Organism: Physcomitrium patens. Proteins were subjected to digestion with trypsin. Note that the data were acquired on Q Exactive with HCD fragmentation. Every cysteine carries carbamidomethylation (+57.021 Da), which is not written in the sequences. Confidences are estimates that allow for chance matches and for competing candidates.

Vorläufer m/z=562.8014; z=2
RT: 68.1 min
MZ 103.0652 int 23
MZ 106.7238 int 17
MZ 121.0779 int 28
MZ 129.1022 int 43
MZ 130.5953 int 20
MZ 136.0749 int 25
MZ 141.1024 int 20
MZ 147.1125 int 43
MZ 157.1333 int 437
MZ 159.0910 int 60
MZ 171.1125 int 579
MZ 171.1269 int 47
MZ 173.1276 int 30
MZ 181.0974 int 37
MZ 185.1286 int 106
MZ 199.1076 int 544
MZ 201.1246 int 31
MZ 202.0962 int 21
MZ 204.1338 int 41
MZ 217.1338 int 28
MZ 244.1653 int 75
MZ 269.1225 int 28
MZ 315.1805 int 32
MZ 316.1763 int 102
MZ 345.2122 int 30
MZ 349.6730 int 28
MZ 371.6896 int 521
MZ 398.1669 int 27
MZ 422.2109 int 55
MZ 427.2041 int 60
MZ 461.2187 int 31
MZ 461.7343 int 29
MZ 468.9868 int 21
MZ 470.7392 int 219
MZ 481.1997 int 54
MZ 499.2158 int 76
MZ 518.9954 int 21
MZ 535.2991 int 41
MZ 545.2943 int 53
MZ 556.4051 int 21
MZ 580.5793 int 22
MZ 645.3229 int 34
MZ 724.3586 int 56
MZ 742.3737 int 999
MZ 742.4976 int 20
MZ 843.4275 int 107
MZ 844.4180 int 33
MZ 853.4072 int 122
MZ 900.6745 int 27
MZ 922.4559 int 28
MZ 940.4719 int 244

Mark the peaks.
{"y1-H2O": 129.1022, "y1": 147.1125, "a2": 157.1333, "int PT-CO": 171.1125, "int PT-H2O": 181.0974, "b2": 185.1286, "int PT": 199.1076, "y2": 244.1653, "int PGN": 269.1225, "y3": 345.2122, "y7++": 371.6896, "int PGNE": 398.1669, "y8++": 422.2109, "y9-H2O++": 461.7343, "y9++": 470.7392, "int PGNET": 499.2158, "y6": 645.3229, "y7-H2O": 724.3586, "y7": 742.3737, "y8": 843.4275, "y9-H2O": 922.4559, "y9": 940.4719}

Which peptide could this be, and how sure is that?
ALPTPGNETPK
How sure: very strong

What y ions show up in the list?
y1, y2, y3, y6, y7, y8 and y9.

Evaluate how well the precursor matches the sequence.
The theoretical m/z is 562.8009, which gives an error of +0.8 ppm.